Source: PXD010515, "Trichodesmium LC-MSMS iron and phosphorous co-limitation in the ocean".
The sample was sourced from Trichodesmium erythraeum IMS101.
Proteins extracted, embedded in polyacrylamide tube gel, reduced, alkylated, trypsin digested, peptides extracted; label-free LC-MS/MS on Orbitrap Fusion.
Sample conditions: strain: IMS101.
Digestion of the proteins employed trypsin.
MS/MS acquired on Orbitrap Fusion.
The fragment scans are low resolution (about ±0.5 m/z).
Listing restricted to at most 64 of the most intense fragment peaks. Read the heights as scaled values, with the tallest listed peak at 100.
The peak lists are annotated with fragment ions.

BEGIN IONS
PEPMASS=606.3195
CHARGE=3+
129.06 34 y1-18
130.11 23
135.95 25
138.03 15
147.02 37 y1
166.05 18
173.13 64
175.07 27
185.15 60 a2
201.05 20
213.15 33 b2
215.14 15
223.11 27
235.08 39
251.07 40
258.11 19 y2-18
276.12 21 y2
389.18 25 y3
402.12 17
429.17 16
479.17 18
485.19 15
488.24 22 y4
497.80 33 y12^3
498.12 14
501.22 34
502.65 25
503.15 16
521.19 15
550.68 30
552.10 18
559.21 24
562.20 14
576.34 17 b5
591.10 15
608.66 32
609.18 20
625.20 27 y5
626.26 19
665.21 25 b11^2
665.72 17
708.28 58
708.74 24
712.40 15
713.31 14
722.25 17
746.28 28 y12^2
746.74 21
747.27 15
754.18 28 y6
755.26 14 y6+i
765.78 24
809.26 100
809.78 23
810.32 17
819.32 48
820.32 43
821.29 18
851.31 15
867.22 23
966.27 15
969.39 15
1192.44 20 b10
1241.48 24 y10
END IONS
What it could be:
1. LVIHLEDNEEHVLEK (99%)
Mods: none
Molecular formula: C80H129N21O27
Backbone bonds with an ion: 9 of 14
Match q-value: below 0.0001
Source protein: Glycosyltransferase-like (Tery_0631, Q118K1)
Protein's organism: Trichodesmium erythraeum
Precursor neutral mass: 1815.937 Da
Stretches of unproven order: L1-V2, H4-L5, E6-E9